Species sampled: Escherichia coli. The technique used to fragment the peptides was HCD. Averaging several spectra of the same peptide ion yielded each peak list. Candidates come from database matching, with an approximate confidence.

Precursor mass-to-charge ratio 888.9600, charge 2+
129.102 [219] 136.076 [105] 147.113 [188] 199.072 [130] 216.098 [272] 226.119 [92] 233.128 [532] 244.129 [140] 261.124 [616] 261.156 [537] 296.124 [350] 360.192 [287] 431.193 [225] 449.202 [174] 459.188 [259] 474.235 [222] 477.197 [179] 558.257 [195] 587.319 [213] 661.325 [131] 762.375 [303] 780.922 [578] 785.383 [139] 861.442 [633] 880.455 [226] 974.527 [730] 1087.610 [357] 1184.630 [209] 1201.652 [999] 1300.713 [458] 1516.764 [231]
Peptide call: ESPYVNLIVTREDNK (0.99)
Theoretical neutral mass: 1775.9054 Da
Explained intensity: 94%
Bond coverage: 10 of 14
Source protein: D-methionine-binding lipoprotein MetQ (metQ, P28635)
Residues: 224-238
Species: Escherichia coli
Order not shown by the fragments: E1-S2, P3-Y4, R11-D13
Assignments: y1-18 at 129.10, imm Y at 136.08, y1 at 147.11, b2-18 at 199.07, PY-28 internal at 233.13, y2-17 at 244.13, PY internal at 261.12, y2 at 261.16, b3-18 at 296.12, PYV internal at 360.19, a4 at 449.20, b4-18 at 459.19, PYVN internal at 474.24, b4 at 477.20, b5-18 at 558.26, PYVNL internal at 587.32, y5 at 661.33, y6 at 762.38, y13(2+) at 780.92, b7-18 at 785.38, y7 at 861.44, precursor-17(2+) at 880.46, y8 at 974.53, y9 at 1087.61, y10-17 at 1184.63, y10 at 1201.65, y11 at 1300.71, b13 at 1516.76